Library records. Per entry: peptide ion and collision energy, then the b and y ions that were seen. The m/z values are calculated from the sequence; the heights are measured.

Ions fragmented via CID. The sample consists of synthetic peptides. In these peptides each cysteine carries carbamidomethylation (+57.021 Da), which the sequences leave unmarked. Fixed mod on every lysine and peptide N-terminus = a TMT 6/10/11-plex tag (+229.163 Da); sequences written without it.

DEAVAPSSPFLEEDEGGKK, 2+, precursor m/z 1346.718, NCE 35
474.240 26 (b2)
545.277 45 (b3)
644.345 69 (b4)
715.382 85 (b5)
731.911 1 (y9^2+)
733.534 5 (y2)
790.555 7 (y3)
812.435 3 (b6)
847.577 32 (y4)
853.972 12 (y11^2+)
897.488 6 (y12^2+)
899.467 8 (b7)
941.004 5 (y13^2+)
976.619 73 (y5)
986.499 14 (b8)
989.530 45 (y14^2+)
1025.049 26 (y15^2+)
1074.583 9 (y16^2+)
1091.646 25 (y6)
1110.102 10 (y17^2+)
1159.084 5 (b18^2+)
1174.623 20 (y18^2+)
1220.689 24 (y7)
1230.620 8 (b10)
1349.731 4 (y8)
1462.815 15 (y9)
1472.747 11 (b12)
1601.790 8 (b13)
1609.884 5 (y10)
1706.937 49 (y11)
1716.817 33 (b14)
1793.969 14 (y12)
1845.859 10 (b15)
1881.001 11 (y13)
1902.881 2 (b16)
1959.902 10 (b17)
1978.053 100 (y14)

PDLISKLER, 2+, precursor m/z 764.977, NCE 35
304.162 2 (y2)
417.246 6 (y3)
442.250 92 (b2)
487.813 2 (y6^2+)
544.355 61 (y7^2+)
555.334 17 (b3)
556.858 7 (b6^2+)
601.869 4 (y8^2+)
613.400 11 (b7^2+)
668.418 20 (b4)
677.921 41 (b8^2+)
755.450 42 (b5)
774.503 6 (y4)
861.536 17 (y5)
974.620 18 (y6)
1087.704 100 (y7)
1112.708 5 (b6)
1202.731 5 (y8)
1225.792 4 (b7)
1354.835 39 (b8)

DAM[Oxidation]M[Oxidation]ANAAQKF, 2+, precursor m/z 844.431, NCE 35
345.197 22 (b1)
761.892 33 (b10^2+)
781.342 100 (b5)
1343.665 22 (y10)

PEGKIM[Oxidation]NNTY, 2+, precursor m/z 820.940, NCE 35
283.129 1 (y2)
327.223 1 (b1)
456.266 53 (b2)
492.318 29 (b5^2+)
511.215 3 (y4)
513.287 5 (b3)
565.836 14 (b6^2+)
593.310 2 (y8^2+)
622.857 16 (b7^2+)
657.832 21 (y9^2+)
658.250 12 (y5)
679.879 45 (b8^2+)
730.403 100 (b9^2+)
771.334 19 (y6)
870.545 15 (b4)
983.629 22 (b5)
1128.592 2 (y7)
1130.664 5 (b6)
1185.614 37 (y8)
1244.707 2 (b7)
1314.656 3 (y9)

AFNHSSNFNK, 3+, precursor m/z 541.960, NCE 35
301.207 1 (b1)
350.192 35 (b4^2+)
376.276 27 (y1)
393.708 45 (b5^2+)
419.735 9 (y5^2+)
437.224 9 (b6^2+)
448.276 100 (b2)
463.251 5 (y6^2+)
490.319 42 (y2)
494.246 21 (b7^2+)
562.319 32 (b3)
567.780 19 (b8^2+)
588.802 1 (y8^2+)
624.802 6 (b9^2+)
637.387 32 (y3)
699.378 21 (b4)
751.430 22 (y4)
786.410 3 (b5)
838.462 27 (y5)
925.494 9 (y6)

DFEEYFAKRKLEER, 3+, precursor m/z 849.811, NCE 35
273.648 3 (y4^2+)
304.162 15 (y2)
345.197 20 (b1)
452.277 3 (y5^2+)
492.266 4 (b2)
546.288 4 (y4)
621.308 15 (b3)
708.956 2 (y7^2+)
744.892 8 (b8^2+)
750.351 19 (b4)
818.009 71 (y9^2+)
822.943 15 (b9^2+)
899.541 37 (y10^2+)
903.546 7 (y5)
913.414 3 (b5)
964.062 22 (y11^2+)
1001.572 8 (b10^2+)
1028.583 6 (y12^2+)
1058.114 10 (b11^2+)
1059.647 1 (y6)
1060.483 3 (b6)
1102.117 29 (y13^2+)
1122.635 100 (b12^2+)
1131.520 4 (b7)
1187.156 80 (b13^2+)
1488.777 1 (b8)

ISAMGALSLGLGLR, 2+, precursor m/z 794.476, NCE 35
343.254 30 (b1)
345.224 3 (y3)
430.286 24 (b2)
458.309 2 (y4)
501.323 31 (b3)
515.330 12 (y5)
628.414 10 (y6)
632.364 27 (b4)
689.385 19 (b5)
715.446 20 (y7)
760.422 38 (b6)
828.530 19 (y8)
873.507 30 (b7)
899.567 11 (y9)
956.589 52 (y10)
960.539 24 (b8)
1073.623 12 (b9)
1087.629 37 (y11)
1130.644 11 (b10)
1158.666 25 (y12)
1243.728 10 (b11)
1245.698 100 (y13)
1300.750 8 (b12)
1413.834 9 (b13)

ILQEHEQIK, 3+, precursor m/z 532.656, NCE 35
343.254 3 (b1)
373.734 1 (y4^2+)
376.276 59 (y1)
425.753 79 (b5^2+)
442.264 22 (y5^2+)
456.338 5 (b2)
489.360 50 (y2)
490.274 100 (b6^2+)
506.785 3 (y6^2+)
554.303 74 (b7^2+)
584.397 12 (b3)
610.845 26 (b8^2+)
617.418 57 (y3)
627.356 5 (y8^2+)
713.440 41 (b4)
746.461 39 (y4)
850.498 13 (b5)
883.520 2 (y5)
979.541 3 (b6)

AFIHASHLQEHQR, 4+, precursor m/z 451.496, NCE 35
175.119 9 (y1)
190.431 1 (y4^3+)
220.622 12 (y3^2+)
285.143 3 (y4^2+)
301.207 12 (b1)
303.178 12 (y2)
316.498 4 (y7^3+)
331.854 7 (b7^3+)
345.509 3 (y8^3+)
349.172 30 (y5^2+)
369.188 6 (y9^3+)
385.232 11 (b5^2+)
405.714 22 (y6^2+)
412.235 30 (b9^3+)
414.874 39 (y10^3+)
428.748 27 (b6^2+)
440.236 100 (y3)
455.249 2 (b10^3+)
474.244 25 (y7^2+)
497.277 30 (b7^2+)
500.935 25 (b11^3+)
517.760 26 (y8^2+)
543.621 11 (b12^3+)
553.819 78 (b8^2+)
561.360 49 (b3)
569.279 34 (y4)
617.848 11 (b9^2+)
621.808 18 (y10^2+)
678.350 2 (y11^2+)
682.370 8 (b10^2+)
697.338 13 (y5)
698.419 8 (b4)
751.884 1 (y12^2+)
769.456 3 (b5)
810.422 4 (y6)
856.488 2 (b6)

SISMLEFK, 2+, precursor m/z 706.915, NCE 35
317.202 36 (b1)
376.276 36 (y1)
430.286 34 (b2)
517.318 35 (b3)
523.344 100 (y2)
648.359 45 (b4)
652.387 52 (y3)
761.443 43 (b5)
765.471 46 (y4)
890.485 83 (b6)
896.511 30 (y5)
983.543 71 (y6)
1037.554 24 (b7)
1096.627 32 (y7)

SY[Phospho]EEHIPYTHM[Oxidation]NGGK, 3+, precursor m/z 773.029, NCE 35
376.276 4 (y1)
433.297 4 (y2)
444.732 9 (y6^2+)
478.192 21 (b5^2+)
490.319 9 (y3)
495.255 9 (y7^2+)
534.734 10 (b6^2+)
560.232 2 (b2)
576.787 2 (y8^2+)
583.260 4 (b7^2+)
604.362 21 (y4)
625.313 100 (y9^2+)
664.792 7 (b8^2+)
681.856 16 (y10^2+)
689.274 11 (b3)
715.316 14 (b9^2+)
750.385 11 (y11^2+)
783.845 3 (b10^2+)
814.906 2 (y12^2+)
818.317 11 (b4)
857.363 7 (b11^2+)
888.456 6 (y6)
914.384 5 (b12^2+)
942.895 2 (b13^2+)
955.376 25 (b5)
971.406 3 (b14^2+)
989.504 6 (y7)
1000.942 2 (y14^2+)
1068.460 65 (b6)
1152.567 1 (y8)
1249.620 9 (y9)
1328.576 2 (b8)

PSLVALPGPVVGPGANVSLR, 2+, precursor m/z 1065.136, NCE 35
414.255 6 (b2)
527.339 13 (b3)
626.407 22 (b4)
697.445 57 (b5)
810.529 55 (b6)
813.458 3 (y8)
870.479 8 (y9)
907.581 1 (b7)
964.603 2 (b8)
969.548 3 (y10)
1160.724 1 (b10)
1165.669 5 (y12)
1222.690 6 (y13)
1259.792 3 (b11)
1316.814 1 (b12)
1319.743 100 (y14)
1432.827 11 (y15)
1503.864 13 (y16)
1602.933 5 (y17)
1716.017 1 (y18)